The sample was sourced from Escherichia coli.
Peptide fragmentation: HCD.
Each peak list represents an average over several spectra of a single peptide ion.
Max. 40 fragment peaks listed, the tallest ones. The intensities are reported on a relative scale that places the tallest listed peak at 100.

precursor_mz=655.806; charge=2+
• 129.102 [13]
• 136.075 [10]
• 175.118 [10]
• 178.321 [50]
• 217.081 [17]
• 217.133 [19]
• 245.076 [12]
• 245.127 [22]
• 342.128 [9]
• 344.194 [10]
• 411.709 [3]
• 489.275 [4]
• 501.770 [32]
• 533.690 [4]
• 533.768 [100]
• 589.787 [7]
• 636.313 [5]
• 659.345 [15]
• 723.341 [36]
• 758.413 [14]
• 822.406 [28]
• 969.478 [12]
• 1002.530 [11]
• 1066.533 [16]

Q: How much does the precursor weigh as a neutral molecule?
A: 1309.597 Da, which is the difference m/z − 1.00728 multiplied by 2.

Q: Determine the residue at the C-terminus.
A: Arginine, i.e. R.

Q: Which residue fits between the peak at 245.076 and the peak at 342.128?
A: Here the gap is 97.052, a match for proline (P) with its residue mass of 97.053.

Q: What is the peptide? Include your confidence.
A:
- DEPFVSM[Oxidation]EGKR (99%)

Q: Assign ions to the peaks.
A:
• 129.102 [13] [unassigned]
• 136.075 [10] [unassigned]
• 175.118 [10] [y1]
• 178.321 [50] [unassigned]
• 217.081 [17] [a2]
• 217.133 [19] [internal PF-CO]
• 245.076 [12] [b2]
• 245.127 [22] [internal PF]
• 342.128 [9] [b3]
• 344.194 [10] [internal PFV]
• 411.709 [3] [y7++]
• 489.275 [4] [y4]
• 501.770 [32] [y9-CH4SO++]
• 533.690 [4] [unassigned]
• 533.768 [100] [y9++]
• 589.787 [7] [unassigned]
• 636.313 [5] [y5]
• 659.345 [15] [y6-CH4SO]
• 723.341 [36] [y6]
• 758.413 [14] [y7-CH4SO]
• 822.406 [28] [y7]
• 969.478 [12] [y8]
• 1002.530 [11] [y9-CH4SO]
• 1066.533 [16] [y9]

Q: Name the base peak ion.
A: mz=533.768; ion=y9++; description=the last 9 residues (PFVSMEGKR), charge 2+

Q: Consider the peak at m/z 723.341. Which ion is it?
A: The ion observed at m/z 723.341 is y6. It represents the last 6 residues (SMEGKR), charge 1+.